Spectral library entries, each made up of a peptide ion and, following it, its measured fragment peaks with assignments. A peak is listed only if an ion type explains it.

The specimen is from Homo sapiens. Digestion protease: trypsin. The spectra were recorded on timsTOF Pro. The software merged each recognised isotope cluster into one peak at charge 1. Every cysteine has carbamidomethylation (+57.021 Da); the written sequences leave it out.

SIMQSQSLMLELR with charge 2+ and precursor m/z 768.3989
<peaks>
417.247 40 = y3
530.325 29 = y4
661.370 22 = y5
762.359 8 = b7
774.451 19 = y6
861.491 29 = y7
989.550 58 = y8
1076.580 100 = y9
1187.610 17 = y10-17
1204.634 28 = y10
1318.656 13 = y11-17
1335.680 25 = y11
</peaks>
Posterior probability: 0.99

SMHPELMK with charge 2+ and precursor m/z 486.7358
<peaks>
291.618 8 = b5^2
309.165 12 = y5^2
338.125 14 = b3-18
340.184 34 = internal PEL
356.137 18 = b3
377.696 13 = y6^2
520.285 12 = y4
582.234 45 = b5
617.332 100 = y5
695.318 32 = b6
736.377 15 = y6-18
754.395 12 = y6
</peaks>
Posterior probability: 0.99

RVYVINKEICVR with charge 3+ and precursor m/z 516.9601
<peaks>
419.240 31 = b3
434.219 24 = y3
603.394 18 = a5
631.393 57 = b5
676.345 100 = y5
717.444 10 = a6
745.435 41 = b6
804.438 10 = y6
918.479 24 = y7
985.544 8 = b8-17
1002.574 10 = b8
1548.868 22 = parent
</peaks>
Posterior probability: 0.99